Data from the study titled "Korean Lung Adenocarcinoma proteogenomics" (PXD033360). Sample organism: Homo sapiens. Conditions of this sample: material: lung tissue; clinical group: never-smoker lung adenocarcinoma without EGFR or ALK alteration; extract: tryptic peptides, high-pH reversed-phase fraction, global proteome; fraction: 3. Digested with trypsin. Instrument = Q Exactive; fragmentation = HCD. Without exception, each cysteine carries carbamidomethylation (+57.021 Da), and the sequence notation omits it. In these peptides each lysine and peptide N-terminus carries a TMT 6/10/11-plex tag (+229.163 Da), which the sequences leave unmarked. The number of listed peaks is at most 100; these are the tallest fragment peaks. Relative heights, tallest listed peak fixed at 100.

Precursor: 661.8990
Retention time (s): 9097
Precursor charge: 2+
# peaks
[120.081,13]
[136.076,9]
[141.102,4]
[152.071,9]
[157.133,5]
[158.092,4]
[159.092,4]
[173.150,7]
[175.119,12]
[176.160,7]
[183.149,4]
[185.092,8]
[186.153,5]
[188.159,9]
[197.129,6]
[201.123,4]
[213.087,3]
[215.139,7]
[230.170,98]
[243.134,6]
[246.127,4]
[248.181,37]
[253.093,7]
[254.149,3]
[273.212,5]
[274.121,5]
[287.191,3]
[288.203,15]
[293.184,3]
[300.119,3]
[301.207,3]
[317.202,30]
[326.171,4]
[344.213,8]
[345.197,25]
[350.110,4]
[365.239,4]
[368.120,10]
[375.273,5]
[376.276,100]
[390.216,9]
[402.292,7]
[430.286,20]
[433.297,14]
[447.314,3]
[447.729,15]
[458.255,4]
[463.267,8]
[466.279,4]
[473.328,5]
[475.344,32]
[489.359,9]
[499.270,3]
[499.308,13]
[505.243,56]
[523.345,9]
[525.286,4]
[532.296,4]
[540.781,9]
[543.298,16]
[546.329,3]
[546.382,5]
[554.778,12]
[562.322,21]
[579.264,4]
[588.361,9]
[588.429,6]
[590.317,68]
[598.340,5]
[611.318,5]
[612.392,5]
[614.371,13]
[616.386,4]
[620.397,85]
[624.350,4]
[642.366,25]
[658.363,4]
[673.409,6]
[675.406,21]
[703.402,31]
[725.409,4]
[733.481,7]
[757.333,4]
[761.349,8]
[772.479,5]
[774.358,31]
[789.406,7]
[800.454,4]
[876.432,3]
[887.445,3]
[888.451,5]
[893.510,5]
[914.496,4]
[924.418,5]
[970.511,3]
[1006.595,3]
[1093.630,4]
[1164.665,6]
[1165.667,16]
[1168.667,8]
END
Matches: {"SLCIPFK": "75%"}
Fragment matches:
120.081 → immonium F
230.170 → whole tag
317.202 → b1
376.276 → y1
402.292 → a2
430.286 → b2
523.345 → y2
562.322 → a3
590.317 → b3
620.397 → y3
675.406 → a4
703.402 → b4
733.481 → y4
800.454 → b5
893.510 → y5
1006.595 → y6